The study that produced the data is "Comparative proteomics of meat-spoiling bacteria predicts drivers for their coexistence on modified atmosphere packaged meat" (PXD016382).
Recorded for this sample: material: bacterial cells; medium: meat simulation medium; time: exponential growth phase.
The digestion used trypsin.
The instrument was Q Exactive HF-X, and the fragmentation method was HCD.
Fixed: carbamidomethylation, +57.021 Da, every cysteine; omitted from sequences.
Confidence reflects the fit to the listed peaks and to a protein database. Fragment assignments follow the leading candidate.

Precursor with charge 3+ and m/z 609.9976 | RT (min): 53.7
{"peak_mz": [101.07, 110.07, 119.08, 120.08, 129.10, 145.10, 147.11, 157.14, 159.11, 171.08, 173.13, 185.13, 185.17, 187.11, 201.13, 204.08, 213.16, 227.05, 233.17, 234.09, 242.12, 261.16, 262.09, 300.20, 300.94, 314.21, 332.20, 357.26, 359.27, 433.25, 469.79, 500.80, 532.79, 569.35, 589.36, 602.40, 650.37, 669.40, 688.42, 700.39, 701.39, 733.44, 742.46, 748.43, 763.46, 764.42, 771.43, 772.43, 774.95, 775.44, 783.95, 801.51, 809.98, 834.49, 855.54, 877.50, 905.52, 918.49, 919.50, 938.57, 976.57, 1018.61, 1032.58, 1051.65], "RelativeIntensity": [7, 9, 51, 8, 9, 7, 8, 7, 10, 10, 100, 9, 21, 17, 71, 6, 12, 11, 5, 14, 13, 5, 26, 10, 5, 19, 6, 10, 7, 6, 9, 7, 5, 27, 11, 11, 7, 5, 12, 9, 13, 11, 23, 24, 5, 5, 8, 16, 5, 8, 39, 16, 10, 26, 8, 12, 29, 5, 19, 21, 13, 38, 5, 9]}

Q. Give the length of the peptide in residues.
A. Residues: 17.

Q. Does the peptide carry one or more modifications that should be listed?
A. No, there is none to report.

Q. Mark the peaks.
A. y4 = 433.25, y5 +R = 589.36, y6 +V = 688.42, y7 +L = 801.51, y8 +H = 938.57, y8²⁺ = 469.79, y9 +L = 1051.65, y12²⁺ +NTA = 669.40, y14²⁺ +GT = 748.43, y15²⁺ +A = 783.95, b2 +TC = 262.09, y15-H2O²⁺ = 774.95, y15-NH3²⁺ = 775.44, a2 = 234.09, imm. H = 110.07, imm. F = 120.08

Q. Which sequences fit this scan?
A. TCAGTNTALHLVRPLGF 99%

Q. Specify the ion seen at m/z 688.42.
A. The annotation at m/z 688.42 is y6, which stands for the last 6 residues (VRPLGF), charge 1+.

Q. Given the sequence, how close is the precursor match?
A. That is an error of +13.6 ppm, since the calculated m/z is 609.9893.

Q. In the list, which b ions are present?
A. b2.